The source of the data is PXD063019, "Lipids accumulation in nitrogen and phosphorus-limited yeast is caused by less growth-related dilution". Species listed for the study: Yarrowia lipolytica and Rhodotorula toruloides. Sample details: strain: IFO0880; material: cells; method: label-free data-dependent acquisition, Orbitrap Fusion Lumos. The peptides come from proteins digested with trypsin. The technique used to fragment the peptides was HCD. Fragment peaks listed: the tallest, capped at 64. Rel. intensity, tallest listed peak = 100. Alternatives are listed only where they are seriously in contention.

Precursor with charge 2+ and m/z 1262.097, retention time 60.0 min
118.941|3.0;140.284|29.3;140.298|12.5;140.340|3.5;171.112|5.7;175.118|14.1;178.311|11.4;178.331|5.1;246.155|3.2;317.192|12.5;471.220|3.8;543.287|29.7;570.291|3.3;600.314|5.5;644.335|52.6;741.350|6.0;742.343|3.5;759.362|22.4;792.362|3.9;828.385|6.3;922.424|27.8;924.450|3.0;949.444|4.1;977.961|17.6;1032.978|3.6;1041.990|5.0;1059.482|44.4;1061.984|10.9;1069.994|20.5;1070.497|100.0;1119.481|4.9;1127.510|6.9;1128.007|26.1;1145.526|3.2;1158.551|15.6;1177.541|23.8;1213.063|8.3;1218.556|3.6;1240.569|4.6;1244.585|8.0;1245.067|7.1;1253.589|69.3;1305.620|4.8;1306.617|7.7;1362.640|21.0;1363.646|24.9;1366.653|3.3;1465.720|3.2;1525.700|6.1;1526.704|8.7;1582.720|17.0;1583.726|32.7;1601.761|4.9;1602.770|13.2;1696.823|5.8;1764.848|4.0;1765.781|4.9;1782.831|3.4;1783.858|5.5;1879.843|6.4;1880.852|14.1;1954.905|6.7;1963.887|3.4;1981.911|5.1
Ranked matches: {"VAVDGQGNSLGYGFVHYDTPEAAR": 0.99}
Modifications: none; Molecular formula: C111H163N31O37; Explained intensity: 54%; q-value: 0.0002; Measured neutral mass: 2522.179 Da
Ion assignments:
118.941|3.0 (?);140.284|29.3 (?);140.298|12.5 (?);140.340|3.5 (?);171.112|5.7 (b2);175.118|14.1 (y1);178.311|11.4 (?);178.331|5.1 (?);246.155|3.2 (y2);317.192|12.5 (y3);471.220|3.8 (?);543.287|29.7 (y5);570.291|3.3 (b6);600.314|5.5 (?);644.335|52.6 (y6);741.350|6.0 (b8);742.343|3.5 (?);759.362|22.4 (y7);792.362|3.9 (?);828.385|6.3 (b9);922.424|27.8 (y8);924.450|3.0 (?);949.444|4.1 (?);977.961|17.6 (?);1032.978|3.6 (y19-NH3^2);1041.990|5.0 (?);1059.482|44.4 (y9);1061.984|10.9 (?);1069.994|20.5 (y20^2);1070.497|100.0 (?);1119.481|4.9 (?);1127.510|6.9 (y21^2);1128.007|26.1 (?);1145.526|3.2 (?);1158.551|15.6 (y10);1177.541|23.8 (?);1213.063|8.3 (?);1218.556|3.6 (?);1240.569|4.6 (?);1244.585|8.0 (?);1245.067|7.1 (?);1253.589|69.3 (precursor-NH3^2);1305.620|4.8 (y11);1306.617|7.7 (y11 13C);1362.640|21.0 (y12);1363.646|24.9 (y12 13C);1366.653|3.3 (?);1465.720|3.2 (?);1525.700|6.1 (y13);1526.704|8.7 (y13 13C);1582.720|17.0 (y14);1583.726|32.7 (?);1601.761|4.9 (b16);1602.770|13.2 (?);1696.823|5.8 (?);1764.848|4.0 (?);1765.781|4.9 (?);1782.831|3.4 (y16);1783.858|5.5 (?);1879.843|6.4 (b18);1880.852|14.1 (b18 13C);1954.905|6.7 (?);1963.887|3.4 (b19-NH3);1981.911|5.1 (?)